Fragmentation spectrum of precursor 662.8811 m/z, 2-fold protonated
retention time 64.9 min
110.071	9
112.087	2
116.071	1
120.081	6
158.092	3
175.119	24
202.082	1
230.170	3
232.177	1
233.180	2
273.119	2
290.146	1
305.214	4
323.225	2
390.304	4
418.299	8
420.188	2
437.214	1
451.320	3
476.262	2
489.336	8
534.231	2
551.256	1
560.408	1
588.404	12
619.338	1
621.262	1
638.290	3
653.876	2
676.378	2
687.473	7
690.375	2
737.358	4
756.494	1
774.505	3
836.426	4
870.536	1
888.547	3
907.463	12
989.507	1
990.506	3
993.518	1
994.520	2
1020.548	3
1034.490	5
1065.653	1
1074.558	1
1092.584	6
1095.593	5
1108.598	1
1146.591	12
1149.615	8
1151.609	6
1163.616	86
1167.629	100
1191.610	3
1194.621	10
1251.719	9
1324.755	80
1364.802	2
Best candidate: (tmtpro)-LAVVSNFDR
Reliability: secure, 99%
Mods: a TMTpro tag on the N-terminus
Formula: C53[13C]7H98N14[15N]2O17
Theoretical neutral mass: 1323.7471 Da
Explained intensity: 40%
Bonds covered: 8 of 8
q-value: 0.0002
Protein: Haloacid dehalogenase-like hydrolase domain-containing protein 3 (Hdhd3, A6J7V3)
Species: Rattus norvegicus
Neutral mass: 1323.748 Da
Ions assigned: {"112.087": "imm. R-17", "120.081": "imm. F", "158.092": "y1-17", "175.119": "y1", "273.119": "y2-17", "290.146": "y2", "305.214": "cleaved tag", "390.304": "a1", "418.299": "b1", "420.188": "y3-17", "437.214": "y3", "489.336": "b2", "534.231": "y4-17", "551.256": "y4", "560.408": "a3", "588.404": "b3", "621.262": "y5-17", "638.290": "y5", "653.876": "precursor-18(2+)", "687.473": "b4", "737.358": "y6", "756.494": "b5-18", "774.505": "b5", "836.426": "y7", "870.536": "b6-18", "888.547": "b6", "907.463": "y8", "1324.755": "precursor"}

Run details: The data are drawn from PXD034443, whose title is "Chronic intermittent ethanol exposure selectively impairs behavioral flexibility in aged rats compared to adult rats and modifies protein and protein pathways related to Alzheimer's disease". Taxonomy: Rattus norvegicus. Sample details: material: hippocampus; time: aged (70 weeks old at start); tmt mix: ethanol gavage and water gavage rats; fraction: 9. The peptides result from digestion with trypsin. For these measurements the instrument was Q Exactive HF.